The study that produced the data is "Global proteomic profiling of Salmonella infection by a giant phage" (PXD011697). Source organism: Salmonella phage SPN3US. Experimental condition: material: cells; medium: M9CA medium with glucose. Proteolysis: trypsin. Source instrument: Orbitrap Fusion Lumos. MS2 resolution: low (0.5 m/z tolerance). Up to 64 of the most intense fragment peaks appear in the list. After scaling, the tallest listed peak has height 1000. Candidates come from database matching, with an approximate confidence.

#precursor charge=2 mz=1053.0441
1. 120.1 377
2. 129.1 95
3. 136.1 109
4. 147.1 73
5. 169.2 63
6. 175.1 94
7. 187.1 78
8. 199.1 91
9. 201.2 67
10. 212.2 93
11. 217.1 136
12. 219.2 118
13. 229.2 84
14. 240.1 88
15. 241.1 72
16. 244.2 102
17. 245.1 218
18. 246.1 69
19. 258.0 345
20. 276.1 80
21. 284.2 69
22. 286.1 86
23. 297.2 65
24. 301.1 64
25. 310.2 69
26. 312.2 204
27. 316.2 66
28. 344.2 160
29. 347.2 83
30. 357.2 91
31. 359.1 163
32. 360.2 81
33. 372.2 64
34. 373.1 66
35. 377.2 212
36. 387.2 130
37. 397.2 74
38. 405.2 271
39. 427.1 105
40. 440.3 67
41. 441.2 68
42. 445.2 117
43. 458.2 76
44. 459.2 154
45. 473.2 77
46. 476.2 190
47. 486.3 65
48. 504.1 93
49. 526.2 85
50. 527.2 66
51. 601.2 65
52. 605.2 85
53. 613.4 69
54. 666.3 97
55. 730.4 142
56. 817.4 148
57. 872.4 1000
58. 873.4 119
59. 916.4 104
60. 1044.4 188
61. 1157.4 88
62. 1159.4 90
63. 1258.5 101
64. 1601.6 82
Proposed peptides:
* EGAFVPFVTLGDPGIEQ[Deamidated]SLK - near certain
Elemental formula: C97H149N21O31; Bonds covered: 13 of 19; Measured neutral mass: 2104.074 Da; Order taken from the database: E1-G2, F7-V8, G11-D12, P13-I15, S18-L19
Fragment assignments:
| m/z | ion |
|---|---|
| 872.4 | y_8 |
| 120.1 | immonium F |
| 258.0 | b_3 |
| 405.2 | b_4 |
| 377.2 | a_4 |
| 476.2 | y_4 |
| 1044.4 | y_10 |
| 459.2 | y_4-NH3 |
| 730.4 | b_7-H2O |
| 387.2 | b_4-H2O |
| 873.4 | y_8 M+1 |
| 1258.5 | y_12 |
| 129.1 | y_1-H2O |
| 504.1 | b_5 |
| 1157.4 | y_11 |
| 240.1 | b_3-H2O |
| 605.2 | y_5 |
| 347.2 | y_3 |
| 187.1 | b_2 |
| 458.2 | y_4-H2O |
| 147.1 | y_1 |
| 601.2 | b_6 |
| 486.3 | b_5-H2O |
| 169.2 | b_2-H2O |